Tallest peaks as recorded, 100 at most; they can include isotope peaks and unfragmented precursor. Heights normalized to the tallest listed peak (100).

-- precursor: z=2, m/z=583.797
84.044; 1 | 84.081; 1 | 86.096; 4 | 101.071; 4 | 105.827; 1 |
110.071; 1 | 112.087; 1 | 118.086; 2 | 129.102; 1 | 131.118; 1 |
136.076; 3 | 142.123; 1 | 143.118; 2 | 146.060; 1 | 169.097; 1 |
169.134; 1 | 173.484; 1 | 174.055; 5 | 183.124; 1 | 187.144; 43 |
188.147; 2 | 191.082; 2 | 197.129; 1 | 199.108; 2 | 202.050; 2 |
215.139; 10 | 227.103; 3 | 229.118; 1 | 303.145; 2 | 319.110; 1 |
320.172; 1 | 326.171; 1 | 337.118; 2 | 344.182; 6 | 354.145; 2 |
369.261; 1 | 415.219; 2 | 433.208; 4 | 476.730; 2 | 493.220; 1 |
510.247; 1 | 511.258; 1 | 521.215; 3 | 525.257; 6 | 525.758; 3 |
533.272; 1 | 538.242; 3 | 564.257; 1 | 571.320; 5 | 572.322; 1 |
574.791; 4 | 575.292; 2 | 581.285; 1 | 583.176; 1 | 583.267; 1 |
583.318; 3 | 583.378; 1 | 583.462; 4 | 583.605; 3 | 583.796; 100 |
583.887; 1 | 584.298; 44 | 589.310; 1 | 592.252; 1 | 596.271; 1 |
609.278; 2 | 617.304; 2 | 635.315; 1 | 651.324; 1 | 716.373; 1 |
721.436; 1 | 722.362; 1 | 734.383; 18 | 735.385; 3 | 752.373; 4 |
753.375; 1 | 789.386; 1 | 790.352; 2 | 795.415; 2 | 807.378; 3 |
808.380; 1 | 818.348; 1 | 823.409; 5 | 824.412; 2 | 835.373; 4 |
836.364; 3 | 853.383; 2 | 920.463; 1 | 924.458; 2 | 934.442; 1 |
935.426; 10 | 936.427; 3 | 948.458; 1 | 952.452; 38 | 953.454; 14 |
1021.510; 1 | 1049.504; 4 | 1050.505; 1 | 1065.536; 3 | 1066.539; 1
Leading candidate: TLEAVHWDPV
Assignment confidence: 55%
Not ruled out: TLAEVHWDPV 20%
The order of two neighbouring residues is in doubt.
Neutral mass: 1165.579 Da
Assignments, taking the likeliest candidate:
84.044: imm E-18
86.096: imm L/I
110.071: imm H
118.086: y1
187.144: a2
188.147: a2+i
197.129: b2-18
215.139: b2
344.182: b3
415.219: b4
476.730: b8(2+)
525.257: b9(2+)
525.758: b9(2+)+i
533.272: y9(2+)
538.242: internal VHWD
574.791: precursor-18(2+)
575.292: precursor-18(2+)+i
583.796: precursor(2+)
584.298: precursor(2+)+i
752.373: y6
753.375: y6+i
823.409: y7
824.412: y7+i
924.458: a8
934.442: b8-18
952.452: b8
953.454: b8+i
1021.510: a9
1049.504: b9
1050.505: b9+i
1065.536: y9
1066.539: y9+i

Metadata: The sample was taken from Homo sapiens. Sample details: run type: fraction series; strain: SK-N-MC expressing HLA-A*02:01; material: cells; health: Ewing sarcoma; treatment: interferon gamma; dose: 100 IU/mL; time: 24 h; extract: HLA class I peptides (bb7.2 immunoprecipitation); fraction: 3. Protease treatment was omitted before the peptides were measured. Run on Orbitrap Fusion, fragmented with HCD.